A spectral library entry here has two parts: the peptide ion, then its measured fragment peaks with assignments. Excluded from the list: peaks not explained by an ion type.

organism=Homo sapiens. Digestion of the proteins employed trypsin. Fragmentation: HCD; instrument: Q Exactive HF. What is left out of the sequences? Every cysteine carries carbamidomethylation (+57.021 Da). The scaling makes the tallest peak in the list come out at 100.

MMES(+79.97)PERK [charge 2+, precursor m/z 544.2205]
peak 129.103 9 y1-H2O
peak 130.087 2 y1-NH3
peak 147.113 5 y1
peak 235.094 37 a2
peak 261.092 2 int. ME
peak 263.089 18 b2
peak 299.670 5 y5-H3PO4++
peak 303.215 6 y2
peak 364.192 7 y6-H3PO4++
peak 392.132 3 b3
peak 404.175 3 y6-H2O++
peak 429.712 19 y7-H3PO4++
peak 461.154 4 b4-H3PO4
peak 478.700 7 y7++
peak 495.232 100 parent-H3PO4++
peak 511.301 1 y4-H2O
peak 529.311 16 y4
peak 535.216 2 parent-H2O++
peak 598.333 9 y5-H3PO4
peak 678.299 2 y5-H2O
peak 687.248 1 b6-H3PO4
peak 696.310 4 y5
peak 727.376 44 y6-H3PO4
peak 807.342 5 y6-H2O
peak 825.353 6 y6
peak 843.352 2 b7-H3PO4
peak 858.417 15 y7-H3PO4
peak 941.327 1 b7
peak 956.394 5 y7
Confidence in the match: 99%

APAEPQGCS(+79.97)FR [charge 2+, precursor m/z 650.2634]
peak 141.103 55 a2
peak 169.098 89 b2
peak 175.119 10 y1
peak 222.124 8 b3-H2O
peak 240.135 35 b3
peak 298.141 36 int. PAE
peak 322.188 19 y2
peak 341.183 20 a4
peak 369.178 56 b4
peak 417.191 30 y7-H3PO4++
peak 466.179 20 y7++
peak 565.758 30 y10-H3PO4++
peak 608.262 8 y5-H3PO4
peak 614.747 15 y10++
peak 706.239 6 y5
peak 833.375 100 y7-H3PO4
peak 931.352 67 y7
peak 962.416 9 y8-H3PO4
peak 1033.455 22 y9-H3PO4
peak 1131.431 14 y9
Confidence in the match: 99%